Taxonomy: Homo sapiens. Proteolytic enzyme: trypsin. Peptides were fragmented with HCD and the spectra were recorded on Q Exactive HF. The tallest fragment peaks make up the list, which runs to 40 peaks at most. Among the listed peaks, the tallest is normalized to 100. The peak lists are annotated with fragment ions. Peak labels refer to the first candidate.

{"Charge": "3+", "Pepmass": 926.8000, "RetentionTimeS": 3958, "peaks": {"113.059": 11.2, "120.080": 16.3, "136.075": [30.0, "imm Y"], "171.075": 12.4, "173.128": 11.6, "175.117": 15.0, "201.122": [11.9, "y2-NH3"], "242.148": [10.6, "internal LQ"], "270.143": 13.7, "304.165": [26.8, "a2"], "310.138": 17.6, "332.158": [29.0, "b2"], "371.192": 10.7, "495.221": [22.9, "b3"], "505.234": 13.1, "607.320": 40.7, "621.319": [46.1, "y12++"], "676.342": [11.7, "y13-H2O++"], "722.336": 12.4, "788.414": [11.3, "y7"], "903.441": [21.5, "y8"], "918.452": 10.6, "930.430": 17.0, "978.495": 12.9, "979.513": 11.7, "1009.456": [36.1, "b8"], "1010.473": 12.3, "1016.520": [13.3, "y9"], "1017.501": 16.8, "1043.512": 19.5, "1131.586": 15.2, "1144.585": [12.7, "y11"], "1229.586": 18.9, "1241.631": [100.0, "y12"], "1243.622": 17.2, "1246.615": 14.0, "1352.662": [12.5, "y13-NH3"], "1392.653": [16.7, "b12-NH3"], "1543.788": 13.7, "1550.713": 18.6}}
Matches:
* W(diox)LYLSENALSSLQPGALDDVENLAK (0.40)
Neutral mass: 2777.378 Da